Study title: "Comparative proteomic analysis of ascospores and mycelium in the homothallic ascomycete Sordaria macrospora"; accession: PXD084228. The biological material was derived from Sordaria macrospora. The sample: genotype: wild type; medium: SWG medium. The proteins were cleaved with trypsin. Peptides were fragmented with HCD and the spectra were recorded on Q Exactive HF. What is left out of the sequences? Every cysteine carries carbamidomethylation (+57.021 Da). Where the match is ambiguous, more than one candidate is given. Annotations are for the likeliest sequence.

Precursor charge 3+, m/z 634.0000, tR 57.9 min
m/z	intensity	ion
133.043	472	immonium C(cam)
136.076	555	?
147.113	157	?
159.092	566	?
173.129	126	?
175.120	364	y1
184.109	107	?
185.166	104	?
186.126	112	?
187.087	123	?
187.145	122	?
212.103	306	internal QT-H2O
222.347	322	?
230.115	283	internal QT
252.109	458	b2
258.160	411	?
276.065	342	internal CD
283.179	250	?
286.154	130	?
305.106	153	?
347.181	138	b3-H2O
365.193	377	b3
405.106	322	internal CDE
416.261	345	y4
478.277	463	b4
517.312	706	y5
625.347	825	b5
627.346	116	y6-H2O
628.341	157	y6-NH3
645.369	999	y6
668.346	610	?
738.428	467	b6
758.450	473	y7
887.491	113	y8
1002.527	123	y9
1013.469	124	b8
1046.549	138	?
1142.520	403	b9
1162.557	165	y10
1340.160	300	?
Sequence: HNILFICDEIQTGIAR
Reliability: secure
Alternative assignments: none in contention
Calculated mass: 1898.9673 Da
Explained intensity: 67%
Bond coverage: 12 of 15
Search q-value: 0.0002
Source protein: Ornithine aminotransferase (SMACR_02234, A0A8S8ZBE3)
Protein positions: 258-273
Organism: Sordaria macrospora
Precursor neutral mass: 1898.978 Da
Order taken from the database: H1-N2, G13-A15